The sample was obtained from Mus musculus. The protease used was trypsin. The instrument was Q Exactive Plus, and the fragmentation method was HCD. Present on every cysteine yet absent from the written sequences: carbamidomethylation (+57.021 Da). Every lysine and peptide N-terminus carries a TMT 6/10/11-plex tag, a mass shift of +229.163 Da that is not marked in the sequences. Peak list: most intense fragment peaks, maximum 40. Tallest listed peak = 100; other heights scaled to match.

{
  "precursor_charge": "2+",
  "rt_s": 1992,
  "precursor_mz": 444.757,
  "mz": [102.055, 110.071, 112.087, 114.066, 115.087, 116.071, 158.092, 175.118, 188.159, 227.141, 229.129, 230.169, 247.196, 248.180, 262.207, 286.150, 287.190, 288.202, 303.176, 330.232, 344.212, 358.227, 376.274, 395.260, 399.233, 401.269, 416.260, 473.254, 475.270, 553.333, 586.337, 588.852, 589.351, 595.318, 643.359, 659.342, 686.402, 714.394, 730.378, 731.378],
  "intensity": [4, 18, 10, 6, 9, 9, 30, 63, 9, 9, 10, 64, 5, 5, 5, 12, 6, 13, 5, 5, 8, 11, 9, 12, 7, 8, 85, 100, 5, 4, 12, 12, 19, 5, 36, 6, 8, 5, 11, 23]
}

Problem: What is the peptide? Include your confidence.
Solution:
1. GADLGAR - 0.99

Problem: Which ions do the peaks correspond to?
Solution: 473.254 b3, 416.260 y4, 230.169 tag ion, 175.118 y1, 643.359 b5, 158.092 y1-NH3, 286.150 y3-NH3, 586.337 b4, 358.227 b2, 229.129 y2-NH3, 112.087 R-NH3 immonium, 686.402 a6, 399.233 y4-NH3, 287.190 b1, 303.176 y3, 330.232 a2, 714.394 b6